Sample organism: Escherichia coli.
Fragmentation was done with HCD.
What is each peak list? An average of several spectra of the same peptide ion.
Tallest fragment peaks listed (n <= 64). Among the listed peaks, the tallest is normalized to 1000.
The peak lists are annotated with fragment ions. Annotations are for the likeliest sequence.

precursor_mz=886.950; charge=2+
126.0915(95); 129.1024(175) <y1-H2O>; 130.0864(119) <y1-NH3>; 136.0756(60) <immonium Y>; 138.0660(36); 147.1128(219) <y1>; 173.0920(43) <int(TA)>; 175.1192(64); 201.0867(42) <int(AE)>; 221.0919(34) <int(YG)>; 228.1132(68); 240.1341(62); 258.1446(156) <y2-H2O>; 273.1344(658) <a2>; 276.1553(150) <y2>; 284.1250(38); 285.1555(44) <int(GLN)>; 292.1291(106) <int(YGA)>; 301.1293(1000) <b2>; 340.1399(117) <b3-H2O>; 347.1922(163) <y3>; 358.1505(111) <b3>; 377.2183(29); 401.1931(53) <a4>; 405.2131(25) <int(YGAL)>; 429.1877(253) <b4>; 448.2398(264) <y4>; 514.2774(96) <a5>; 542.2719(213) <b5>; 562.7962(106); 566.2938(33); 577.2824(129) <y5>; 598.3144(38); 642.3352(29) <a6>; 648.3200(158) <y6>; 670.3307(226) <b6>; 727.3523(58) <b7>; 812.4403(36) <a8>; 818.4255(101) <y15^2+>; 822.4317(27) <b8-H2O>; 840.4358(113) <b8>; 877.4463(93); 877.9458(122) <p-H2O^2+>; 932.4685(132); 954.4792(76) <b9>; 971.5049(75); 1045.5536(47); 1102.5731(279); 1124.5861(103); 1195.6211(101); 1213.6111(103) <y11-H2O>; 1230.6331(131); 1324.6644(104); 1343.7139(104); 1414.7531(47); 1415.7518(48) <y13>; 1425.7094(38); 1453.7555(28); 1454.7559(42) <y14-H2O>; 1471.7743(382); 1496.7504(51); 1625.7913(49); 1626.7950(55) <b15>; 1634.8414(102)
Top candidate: HYGALQGLNK(carb)AETAEK (0.99)
Modifications: carbamylation on K10
Cleavages seen: 15 of 15
Protein's organism: Escherichia coli